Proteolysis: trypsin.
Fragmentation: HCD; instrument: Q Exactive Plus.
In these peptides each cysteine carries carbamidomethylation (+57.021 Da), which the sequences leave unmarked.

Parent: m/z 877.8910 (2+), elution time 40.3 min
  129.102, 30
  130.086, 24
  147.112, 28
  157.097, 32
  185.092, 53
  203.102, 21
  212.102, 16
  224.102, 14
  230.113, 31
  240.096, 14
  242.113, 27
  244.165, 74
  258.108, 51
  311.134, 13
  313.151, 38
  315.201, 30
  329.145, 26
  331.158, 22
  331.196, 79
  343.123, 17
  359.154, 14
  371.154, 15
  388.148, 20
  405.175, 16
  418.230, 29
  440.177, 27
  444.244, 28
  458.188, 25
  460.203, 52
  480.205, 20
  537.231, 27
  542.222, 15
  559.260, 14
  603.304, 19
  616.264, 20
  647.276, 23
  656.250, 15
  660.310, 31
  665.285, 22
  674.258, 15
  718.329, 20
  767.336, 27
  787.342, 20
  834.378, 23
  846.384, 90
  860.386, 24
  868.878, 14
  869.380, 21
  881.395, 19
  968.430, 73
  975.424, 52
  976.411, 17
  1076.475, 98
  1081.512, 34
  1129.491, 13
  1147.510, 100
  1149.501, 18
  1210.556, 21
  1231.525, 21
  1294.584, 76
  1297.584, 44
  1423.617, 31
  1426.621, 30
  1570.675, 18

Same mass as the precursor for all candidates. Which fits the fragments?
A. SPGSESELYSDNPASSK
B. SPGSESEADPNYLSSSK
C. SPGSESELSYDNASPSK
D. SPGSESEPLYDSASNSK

C fits best.

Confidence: near certain, 99%
Fragment ions: 129.10: y1-H2O; 130.09: y1-NH3; 147.11: y1; 157.10: a2; 185.09: b2; 224.10: b3-H2O; 242.11: b3; 311.13: b4-H2O; 329.15: b4; 331.20: y3; 371.15: internal PGSE; 418.23: y4; 440.18: b5-H2O; 458.19: b5; 603.30: y6; 656.25: b7-H2O; 674.26: b7; 718.33: y7; 787.34: b8; 834.38: y16^2; 868.88: precursor-H2O^2; 869.38: precursor-NH3^2; 881.40: y8; 968.43: y9; 1081.51: y10; 1210.56: y11; 1297.58: y12; 1426.62: y13; 1570.68: y15